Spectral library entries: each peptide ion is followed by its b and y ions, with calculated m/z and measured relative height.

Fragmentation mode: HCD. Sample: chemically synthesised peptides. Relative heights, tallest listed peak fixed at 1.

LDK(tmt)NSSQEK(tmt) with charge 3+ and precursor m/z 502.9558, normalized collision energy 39
(229.118 0.14) b2,(293.692 0.05) b3²⁺,(350.713 0.10) b4²⁺,(376.276 0.88) y1,(505.318 1.00) y2
(586.376 0.21) b3,(633.377 0.56) y3,(639.875 0.14) y7²⁺,(697.388 0.13) y8²⁺,(700.419 0.17) b4
(720.409 0.53) y4,(807.441 0.15) y5

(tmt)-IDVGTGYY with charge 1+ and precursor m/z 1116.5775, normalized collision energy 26
(343.254 0.35) b1,(345.145 0.01) y2,(458.281 1.00) b2,(557.350 0.68) b3,(560.235 0.02) y5
(614.371 0.35) b4,(659.304 0.02) y6,(715.419 0.43) b5,(772.440 0.44) b6,(774.330 0.03) y7
(935.504 0.76) b7

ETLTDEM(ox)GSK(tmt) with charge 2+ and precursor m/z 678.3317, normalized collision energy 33
(231.098 0.18) b2,(376.276 0.29) y1,(398.707 0.05) y5²⁺,(445.229 0.05) b4,(456.221 0.05) y6²⁺
(463.308 0.24) y2,(506.745 0.09) y7²⁺,(520.329 1.00) y3,(563.287 0.08) y8²⁺,(667.365 0.36) y4
(796.407 0.20) y5,(911.434 0.28) y6,(1012.482 0.22) y7